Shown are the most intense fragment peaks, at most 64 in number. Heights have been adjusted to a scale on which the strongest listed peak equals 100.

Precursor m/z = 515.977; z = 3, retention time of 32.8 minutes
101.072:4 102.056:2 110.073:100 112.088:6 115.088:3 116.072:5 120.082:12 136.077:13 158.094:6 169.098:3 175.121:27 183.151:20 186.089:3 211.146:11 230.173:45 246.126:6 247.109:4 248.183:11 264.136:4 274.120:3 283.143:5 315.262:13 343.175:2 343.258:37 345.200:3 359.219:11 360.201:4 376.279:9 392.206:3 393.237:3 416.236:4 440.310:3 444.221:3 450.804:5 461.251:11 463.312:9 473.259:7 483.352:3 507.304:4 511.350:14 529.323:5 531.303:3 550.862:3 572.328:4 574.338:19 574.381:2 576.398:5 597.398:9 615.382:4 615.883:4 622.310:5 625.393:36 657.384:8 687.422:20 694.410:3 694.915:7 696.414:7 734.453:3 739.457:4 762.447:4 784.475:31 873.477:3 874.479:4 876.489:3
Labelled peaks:
| m/z | ion |
|---|---|
| 175.121 | y1 +R |
| 360.201 | y3 +GQ |
| 461.251 | y4 +T |
| 574.338 | y5 +L |
| 687.422 | y6 +L |
| 784.475 | y7 +P |
| 343.258 | b1 +(tmt)-L |
| 440.310 | b2 +P |
| 511.350 | b3 +A |
| 625.393 | b4 +N |
| 762.447 | b5 +H |
| 158.094 | y1-NH3 |
| 343.175 | y3-NH3 |
| 444.221 | y4-NH3 |
| 315.262 | a1 |
| 483.352 | a3 |
| 597.398 | a4 |
| 734.453 | a5 |
| 169.098 | internal PA |
| 183.151 | internal PL-CO |
| 186.089 | internal AN |
| 211.146 | internal PL |
| 283.143 | internal PAN |
| 101.072 | immonium Q |
| 110.073 | immonium H |
| 112.088 | immonium R-NH3 |
| 230.173 | whole tag |
Match: (tmt)-LPANHPLLTGQR (firm, 99%)
Modified residues: a TMT 6/10/11-plex tag on the N-terminus
Molecular formula: C66[13C]4H117N20[15N]O18
Monoisotopic mass: 1544.8990 Da
Matched intensity: 70%
Backbone bonds with an ion: 10 of 11
Order not fixed by the main ion series: G10-Q11

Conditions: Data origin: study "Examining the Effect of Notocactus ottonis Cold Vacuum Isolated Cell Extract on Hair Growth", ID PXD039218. Digest: trypsin. How were the spectra acquired? On Q Exactive, using HCD.